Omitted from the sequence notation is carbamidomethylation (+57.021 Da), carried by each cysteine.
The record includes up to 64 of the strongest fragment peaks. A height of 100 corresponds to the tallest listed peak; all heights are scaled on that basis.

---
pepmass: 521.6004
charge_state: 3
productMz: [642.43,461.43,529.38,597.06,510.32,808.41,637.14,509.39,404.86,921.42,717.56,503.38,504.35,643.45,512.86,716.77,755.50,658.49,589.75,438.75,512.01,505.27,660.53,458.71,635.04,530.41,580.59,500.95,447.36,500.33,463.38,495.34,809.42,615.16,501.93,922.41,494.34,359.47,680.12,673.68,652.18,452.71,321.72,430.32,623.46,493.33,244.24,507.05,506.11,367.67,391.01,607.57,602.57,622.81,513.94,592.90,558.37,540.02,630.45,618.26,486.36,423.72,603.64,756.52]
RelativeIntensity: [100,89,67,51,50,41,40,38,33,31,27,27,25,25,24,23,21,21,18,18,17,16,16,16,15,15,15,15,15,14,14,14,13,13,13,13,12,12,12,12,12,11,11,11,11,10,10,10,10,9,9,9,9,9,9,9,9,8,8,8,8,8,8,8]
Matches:
1) MYAEANQLLGDIPK	99%
Precursor error: -1.1 ppm
Intensity explained: 39%
Bonds covered: 5 of 13
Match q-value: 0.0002
Residues the ladder does not order: M1-Y2, A3-Q7, G10-I12, P13-K14
Peak labels: 244.24 y2; 404.86 b7 2+; 461.43 b8 2+; 529.38 y5; 530.41 y5 isotope; 635.04 y12 2+; 642.43 y6; 643.45 y6 isotope; 660.53 b12 2+; 755.50 y7; 756.52 y7 isotope; 808.41 b7; 809.42 b7 isotope; 921.42 b8; 922.41 b8 isotope

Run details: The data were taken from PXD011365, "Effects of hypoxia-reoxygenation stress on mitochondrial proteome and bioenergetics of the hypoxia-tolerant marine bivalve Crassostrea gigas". The biological source of the sample is Magallana gigas. Sample details: material: gill mitochondria; extract: phosphoprotein-enriched mitochondrial proteins. Protease used: trypsin. Fragments were measured at unit resolution, so match them within 0.5 m/z.